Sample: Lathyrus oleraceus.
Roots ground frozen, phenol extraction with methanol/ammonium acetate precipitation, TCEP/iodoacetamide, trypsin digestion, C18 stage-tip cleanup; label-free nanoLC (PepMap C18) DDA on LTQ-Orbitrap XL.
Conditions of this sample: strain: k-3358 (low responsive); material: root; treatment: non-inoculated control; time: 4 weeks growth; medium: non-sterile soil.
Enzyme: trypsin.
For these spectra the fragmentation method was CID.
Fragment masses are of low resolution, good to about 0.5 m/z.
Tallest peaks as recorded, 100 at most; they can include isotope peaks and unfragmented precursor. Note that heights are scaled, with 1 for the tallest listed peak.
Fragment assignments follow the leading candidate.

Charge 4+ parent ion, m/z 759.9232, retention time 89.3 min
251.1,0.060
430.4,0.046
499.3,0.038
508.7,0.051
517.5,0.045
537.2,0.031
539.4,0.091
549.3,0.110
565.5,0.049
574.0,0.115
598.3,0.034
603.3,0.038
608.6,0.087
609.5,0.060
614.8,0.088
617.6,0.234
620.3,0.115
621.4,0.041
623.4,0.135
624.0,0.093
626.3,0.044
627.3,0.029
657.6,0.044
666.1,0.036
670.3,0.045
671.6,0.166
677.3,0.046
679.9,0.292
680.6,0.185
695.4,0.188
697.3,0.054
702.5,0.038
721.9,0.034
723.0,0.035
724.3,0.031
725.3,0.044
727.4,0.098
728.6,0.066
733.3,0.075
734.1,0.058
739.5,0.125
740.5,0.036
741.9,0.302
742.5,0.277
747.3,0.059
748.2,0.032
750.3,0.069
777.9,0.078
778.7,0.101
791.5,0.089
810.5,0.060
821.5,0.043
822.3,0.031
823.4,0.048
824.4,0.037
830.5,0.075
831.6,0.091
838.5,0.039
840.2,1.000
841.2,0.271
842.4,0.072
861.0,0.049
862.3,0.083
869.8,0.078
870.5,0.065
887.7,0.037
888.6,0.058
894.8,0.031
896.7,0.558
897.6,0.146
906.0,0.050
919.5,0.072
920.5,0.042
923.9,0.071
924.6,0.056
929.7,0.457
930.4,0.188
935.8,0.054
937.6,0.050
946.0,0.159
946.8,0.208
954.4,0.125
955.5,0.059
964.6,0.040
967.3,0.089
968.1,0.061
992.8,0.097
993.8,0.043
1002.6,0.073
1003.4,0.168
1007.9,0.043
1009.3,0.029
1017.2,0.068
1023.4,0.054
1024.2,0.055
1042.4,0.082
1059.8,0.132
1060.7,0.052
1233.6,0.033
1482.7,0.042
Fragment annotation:
* 670.3 = y(7)
* 727.4 = y(8)
* 954.4 = y(10)
* 1482.7 = y(15)
* 741.9 = y(15)(2+)
* 840.2 = y(17)(2+)
* 896.7 = y(18)(2+)
* 946.0 = y(19)(2+)
* 1002.6 = y(20)(2+)
* 1059.8 = y(21)(2+)
* 929.7 = y(28)(3+)
* 967.3 = y(29)(3+)
* 251.1 = b(2)
* 549.3 = b(5)
* 620.3 = b(6)
* 677.3 = b(7)
* 919.5 = b(9)
* 574.0 = b(11)(2+)
* 623.4 = b(12)(2+)
* 679.9 = b(13)(2+)
* 777.9 = b(15)(2+)
* 992.8 = b(19)(2+)
* 1042.4 = b(20)(2+)
* 823.4 = y(9)-H2O
* 603.3 = b(6)-NH3
* 791.5 = y(16)(2+) or b(8)
* 621.4 = b(6) isotope
* 920.5 = b(9) isotope
* 955.5 = y(10) isotope
Likeliest peptide: HIANIAGNKNLVLPVPAFNVINGGSHAGNK - very likely, 90%
Matched intensity: 46%; Bond coverage: 15 of 29; Protein: phosphopyruvate hydratase (KIW84_031434, A0A9D4XT24); Observed mass: 3035.664 Da; Order not shown by the fragments: A3-I5, N8-K9, P14-V15, P16-N19, I21-N22, G24-K30